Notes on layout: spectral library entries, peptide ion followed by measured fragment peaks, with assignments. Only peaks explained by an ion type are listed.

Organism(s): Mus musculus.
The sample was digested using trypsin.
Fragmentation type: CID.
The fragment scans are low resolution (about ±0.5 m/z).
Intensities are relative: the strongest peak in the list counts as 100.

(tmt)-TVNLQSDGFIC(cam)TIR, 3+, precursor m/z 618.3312
288.32;10% [y2]
331.64;10% [y5^2]
405.47;8% [y6^2]
485.38;9% [b7-18^2]
491.23;9% [y8^2]
494.32;8% [b7^2]
513.92;6% [b8-18^2]
523.03;38% [b8^2]
534.95;30% [y9^2]
544.29;23% [b3]
549.30;73% [y4]
596.23;100% [b9^2]
598.62;12% [y10^2]
612.29;69% [parent-18^3]
643.88;36% [b10-18^2]
652.91;87% [b10^2]
657.38;19% [b4]
662.27;55% [y5]
732.86;13% [b11^2]
783.55;9% [b12^2]
785.45;29% [b5]
830.98;52% [b13-18^2]
839.97;14% [b13^2]
866.42;22% [y7]
981.43;11% [y8]
1044.42;11% [b8]
1068.60;22% [y9]
1191.47;8% [b9]
ID confidence: 0.99

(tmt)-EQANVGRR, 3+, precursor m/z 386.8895
175.18;20% [y1]
359.21;10% [b1]
371.16;24% [y3-17]
381.12;100% [parent-18^3]
400.74;10% [y7^2]
487.37;26% [y4 or b2]
493.06;43% [b7^2]
558.17;10% [b3]
672.29;11% [b4 or y6]
ID confidence: 0.98

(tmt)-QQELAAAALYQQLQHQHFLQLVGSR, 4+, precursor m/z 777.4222
400.29;66% [y4-18 or b5^2]
471.35;64% [b7^2]
615.20;39% [b3]
661.45;37% [y11^2 or y16^3]
746.78;92% [y19^3]
846.04;25% [y14^2]
897.29;32% [b21^3]
910.02;36% [y15^2]
941.43;17% [b7]
992.01;100% [y16^2]
1012.47;22% [b8]
1013.42;15% [b8 13C]
1047.98;52% [y17^2]
1083.82;77% [y18^2]
1154.90;21% [y20^2]
ID confidence: 0.99

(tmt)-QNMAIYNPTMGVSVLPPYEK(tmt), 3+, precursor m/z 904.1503
431.78;21% [y5^2]
697.29;4% [b10^2]
726.19;11% [b11^2]
765.15;3% [y4]
775.54;52% [y12^2 or b12^2]
859.07;26% [b14-18^2]
862.22;97% [y5]
863.24;46% [y5 13C]
868.28;8% [b14^2]
925.20;100% [b15^2]
950.19;5% [b6]
975.30;14% [y6]
976.33;4% [y6 13C]
1074.36;7% [y7]
1161.34;3% [b8]
1393.33;3% [b10]
1848.62;4% [b15]
1849.50;5% [b15 13C]
ID confidence: 0.99